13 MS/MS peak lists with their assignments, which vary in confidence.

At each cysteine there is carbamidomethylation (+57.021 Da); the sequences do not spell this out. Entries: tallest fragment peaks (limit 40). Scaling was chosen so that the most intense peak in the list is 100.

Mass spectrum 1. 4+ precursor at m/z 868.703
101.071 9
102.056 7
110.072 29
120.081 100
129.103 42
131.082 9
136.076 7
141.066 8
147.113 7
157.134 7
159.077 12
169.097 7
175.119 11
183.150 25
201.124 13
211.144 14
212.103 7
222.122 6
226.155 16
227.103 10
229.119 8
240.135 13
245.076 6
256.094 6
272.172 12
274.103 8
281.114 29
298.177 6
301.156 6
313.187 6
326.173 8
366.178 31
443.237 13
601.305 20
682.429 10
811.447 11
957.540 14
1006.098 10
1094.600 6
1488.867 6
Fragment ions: nothing assigned
Likeliest peptide: no reliable match

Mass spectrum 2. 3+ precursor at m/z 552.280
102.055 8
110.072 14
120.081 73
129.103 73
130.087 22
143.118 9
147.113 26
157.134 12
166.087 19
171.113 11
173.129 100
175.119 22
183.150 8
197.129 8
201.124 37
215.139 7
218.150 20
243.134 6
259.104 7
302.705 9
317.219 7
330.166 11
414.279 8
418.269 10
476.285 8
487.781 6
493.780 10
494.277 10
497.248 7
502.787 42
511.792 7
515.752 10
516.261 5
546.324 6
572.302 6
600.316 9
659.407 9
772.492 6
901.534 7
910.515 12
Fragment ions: y1 147.113, y2 218.150, y3 317.219, b2 171.113, b9 2+ 494.277, y1-H2O 129.103, y1-NH3 130.087, y2-NH3 201.124, y9-H3PO4 910.515, b11-H3PO4 2+ 572.302, a2 143.118, GNS internal 259.104, Imm-F 120.081
Likeliest peptide: LGNSFKPSRSS[Phospho]PVAK
ID confidence: possible, 55%
Other candidates: LGNSFKPS[Phospho]RSSPVAK (unlikely, 15%); LGNSFKPSRS[Phospho]SPVAK (unlikely, 15%); LGNS[Phospho]FKPSRSSPVAK (unlikely, 10%)
The peaks do not settle the modification site.

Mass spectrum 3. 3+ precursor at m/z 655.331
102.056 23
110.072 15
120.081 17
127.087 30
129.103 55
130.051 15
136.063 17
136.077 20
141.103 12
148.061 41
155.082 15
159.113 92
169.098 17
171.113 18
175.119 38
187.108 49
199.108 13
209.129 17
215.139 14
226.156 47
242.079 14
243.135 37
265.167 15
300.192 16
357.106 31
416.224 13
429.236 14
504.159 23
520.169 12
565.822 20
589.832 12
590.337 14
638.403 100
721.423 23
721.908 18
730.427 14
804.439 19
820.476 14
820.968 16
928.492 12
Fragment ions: nothing assigned
Likeliest peptide: not identified

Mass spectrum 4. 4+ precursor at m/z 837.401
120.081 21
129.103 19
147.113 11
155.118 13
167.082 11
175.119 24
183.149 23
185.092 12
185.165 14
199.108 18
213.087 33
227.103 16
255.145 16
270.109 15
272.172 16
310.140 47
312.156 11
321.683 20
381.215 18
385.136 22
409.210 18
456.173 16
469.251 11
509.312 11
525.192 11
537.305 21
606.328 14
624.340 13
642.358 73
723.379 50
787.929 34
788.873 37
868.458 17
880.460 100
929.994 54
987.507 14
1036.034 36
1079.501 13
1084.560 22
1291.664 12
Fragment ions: nothing assigned
Likeliest peptide: no peptide assigned

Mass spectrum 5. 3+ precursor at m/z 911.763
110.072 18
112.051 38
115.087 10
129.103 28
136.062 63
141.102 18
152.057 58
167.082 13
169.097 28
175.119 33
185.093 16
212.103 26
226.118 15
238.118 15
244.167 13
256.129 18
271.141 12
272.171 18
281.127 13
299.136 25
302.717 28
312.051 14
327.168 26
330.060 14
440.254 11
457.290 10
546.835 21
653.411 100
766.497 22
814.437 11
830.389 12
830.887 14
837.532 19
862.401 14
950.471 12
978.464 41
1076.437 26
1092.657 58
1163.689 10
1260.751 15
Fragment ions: nothing assigned
Likeliest peptide: unknown

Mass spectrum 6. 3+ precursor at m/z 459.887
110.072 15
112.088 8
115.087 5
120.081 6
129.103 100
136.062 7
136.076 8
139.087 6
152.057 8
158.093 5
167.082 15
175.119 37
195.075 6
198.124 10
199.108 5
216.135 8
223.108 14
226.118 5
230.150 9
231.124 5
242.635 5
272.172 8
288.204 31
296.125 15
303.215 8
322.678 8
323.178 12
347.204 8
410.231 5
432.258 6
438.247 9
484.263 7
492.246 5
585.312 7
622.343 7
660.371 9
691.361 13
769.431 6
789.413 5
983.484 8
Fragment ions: y1 175.119, y3 347.204, y4 484.263, y4 2+ 242.635, y5 585.312, y7 769.431, b2 216.135, y1-NH3 158.093, b2-H2O 198.124, b2-NH3 199.108, Imm-H 110.072, Imm-R-NH3 112.088
Likeliest peptide: SKS[Phospho]PEALTHATR
ID confidence: probable, 90%
Other candidates: S[Phospho]KSPEALTHATR (unlikely, 5%)
The peaks do not settle the modification site.
PTMs: phosphorylation on S3 | Molecular formula: C54H93N18O22P

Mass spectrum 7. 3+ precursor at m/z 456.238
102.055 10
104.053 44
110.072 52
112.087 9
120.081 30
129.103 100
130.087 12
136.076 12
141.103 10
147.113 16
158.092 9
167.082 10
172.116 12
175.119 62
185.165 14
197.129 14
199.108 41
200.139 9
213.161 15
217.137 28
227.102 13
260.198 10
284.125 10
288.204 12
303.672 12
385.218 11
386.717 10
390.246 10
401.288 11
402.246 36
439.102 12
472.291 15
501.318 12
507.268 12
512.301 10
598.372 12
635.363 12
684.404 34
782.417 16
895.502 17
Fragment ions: y1 175.119, y2 288.204, y3 402.246, y4 501.318, y5 598.372, y1-NH3 158.092, y3-NH3 385.218, y7-H3PO4 782.417, y8-H3PO4 895.502, y9-H3PO4 2+ 512.301, a2 217.137, Imm-M 104.053, Imm-R-NH3 112.087
Likeliest peptide: MLKLDS[Phospho]PVNIR with an M+1 precursor
ID confidence: confident, 99%
PTMs: phosphorylation on S6 | Molecular formula: C56H101N16O19PS

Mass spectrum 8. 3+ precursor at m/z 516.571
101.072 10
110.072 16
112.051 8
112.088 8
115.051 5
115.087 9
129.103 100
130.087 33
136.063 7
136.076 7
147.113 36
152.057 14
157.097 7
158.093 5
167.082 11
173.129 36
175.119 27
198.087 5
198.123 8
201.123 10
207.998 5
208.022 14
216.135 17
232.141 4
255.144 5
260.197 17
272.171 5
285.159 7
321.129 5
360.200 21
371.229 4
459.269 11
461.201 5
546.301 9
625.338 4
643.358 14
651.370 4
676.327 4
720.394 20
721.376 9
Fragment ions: nothing assigned
Likeliest peptide: no peptide assigned

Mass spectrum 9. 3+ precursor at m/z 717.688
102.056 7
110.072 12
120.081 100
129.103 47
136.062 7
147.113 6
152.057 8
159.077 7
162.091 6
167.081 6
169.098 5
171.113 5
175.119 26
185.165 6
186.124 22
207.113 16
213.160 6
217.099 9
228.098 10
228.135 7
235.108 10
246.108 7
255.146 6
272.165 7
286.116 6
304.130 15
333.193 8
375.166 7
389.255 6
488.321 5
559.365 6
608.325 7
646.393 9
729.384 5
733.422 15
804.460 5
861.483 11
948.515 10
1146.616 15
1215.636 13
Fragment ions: y1 175.119, y3 389.255, y4 488.321, y5 559.365, y6 646.393, y7 733.422, y8 804.460, y9 861.483, y10 948.515, y12 1146.616, b2 235.108, y3-H2O 2+ 186.124, y13-H3PO4 1215.636, y13-H3PO4 2+ 608.325, b2-H2O 217.099, b3-H2O 304.130, b4-H2O 375.166, a2 207.113, SA internal 159.077, AV internal 171.113, SSA-H2O internal 228.098, SSA internal 246.108, SAL internal 272.165, FGK internal 333.193, Imm-F 120.081
Likeliest peptide: FSSALFGKS[Phospho]PTSGASSAVTIR
ID confidence: probable, 95%
PTMs: phosphorylation on S9 | Molecular formula: C91H148N25O33P

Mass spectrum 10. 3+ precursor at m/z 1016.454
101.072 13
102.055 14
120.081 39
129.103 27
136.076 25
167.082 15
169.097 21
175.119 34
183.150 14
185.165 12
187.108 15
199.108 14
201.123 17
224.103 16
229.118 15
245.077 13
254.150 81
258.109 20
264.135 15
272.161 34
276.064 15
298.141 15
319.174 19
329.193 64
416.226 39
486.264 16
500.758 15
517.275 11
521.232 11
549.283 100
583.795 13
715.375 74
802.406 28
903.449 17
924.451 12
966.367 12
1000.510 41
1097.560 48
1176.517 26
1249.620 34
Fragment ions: nothing assigned
Likeliest peptide: unassigned

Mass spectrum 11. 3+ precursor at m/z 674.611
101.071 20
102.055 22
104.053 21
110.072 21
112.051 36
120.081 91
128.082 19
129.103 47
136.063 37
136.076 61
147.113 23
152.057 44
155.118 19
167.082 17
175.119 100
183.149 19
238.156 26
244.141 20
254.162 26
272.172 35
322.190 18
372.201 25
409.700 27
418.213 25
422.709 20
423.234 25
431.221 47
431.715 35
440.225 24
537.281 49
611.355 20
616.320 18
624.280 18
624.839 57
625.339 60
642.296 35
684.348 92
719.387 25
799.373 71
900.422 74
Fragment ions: nothing assigned
Likeliest peptide: no confident match

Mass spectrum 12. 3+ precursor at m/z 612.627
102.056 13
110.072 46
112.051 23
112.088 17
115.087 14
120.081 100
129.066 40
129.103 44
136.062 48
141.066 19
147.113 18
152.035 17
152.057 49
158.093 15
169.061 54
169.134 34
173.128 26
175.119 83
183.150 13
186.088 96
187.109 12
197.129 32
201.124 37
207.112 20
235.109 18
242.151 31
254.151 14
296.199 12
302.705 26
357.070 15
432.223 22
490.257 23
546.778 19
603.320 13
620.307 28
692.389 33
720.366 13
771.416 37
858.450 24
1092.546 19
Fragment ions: y1 175.119, b2 186.088, y4-H3PO4 432.223, y7-H3PO4 771.416, y8-H3PO4 858.450, y10-H3PO4 1092.546, y10-H3PO4 2+ 546.778, y11-H3PO4 2+ 620.307, y13-H3PO4 2+ 720.366, b2-NH3 169.061, a2 158.093, LS-CO internal 173.128, LS internal 201.124, FS-CO internal 207.112, FS internal 235.109, QL internal 242.151, Imm-R-NH3 112.088, Imm-F 120.081
Likeliest peptide: GQLSLFSFSPNKS[Phospho]TSR
ID confidence: likely, 70%
Other candidates: GQLSLFSFSPNKSTS[Phospho]R (unlikely, 15%); GQLSLFSFSPNKST[Phospho]SR (unlikely, 10%)
The peaks do not settle the modification site.

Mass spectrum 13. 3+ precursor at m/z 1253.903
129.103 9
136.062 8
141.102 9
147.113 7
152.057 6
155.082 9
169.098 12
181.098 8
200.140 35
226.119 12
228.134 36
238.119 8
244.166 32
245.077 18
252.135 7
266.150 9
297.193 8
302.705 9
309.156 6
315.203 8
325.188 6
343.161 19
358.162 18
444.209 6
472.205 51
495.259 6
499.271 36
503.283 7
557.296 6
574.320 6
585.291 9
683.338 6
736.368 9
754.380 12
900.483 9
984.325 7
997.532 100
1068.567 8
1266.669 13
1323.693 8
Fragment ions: nothing assigned
Likeliest peptide: unassigned

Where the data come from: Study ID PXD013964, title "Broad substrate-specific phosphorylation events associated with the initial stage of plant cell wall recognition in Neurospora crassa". The material is from Neurospora crassa. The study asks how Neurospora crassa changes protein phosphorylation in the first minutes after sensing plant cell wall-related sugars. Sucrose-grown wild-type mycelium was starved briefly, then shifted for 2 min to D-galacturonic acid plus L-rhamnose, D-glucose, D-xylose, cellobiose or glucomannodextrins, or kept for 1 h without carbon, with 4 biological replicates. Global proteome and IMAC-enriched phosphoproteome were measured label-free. The spectra were recorded on Q Exactive.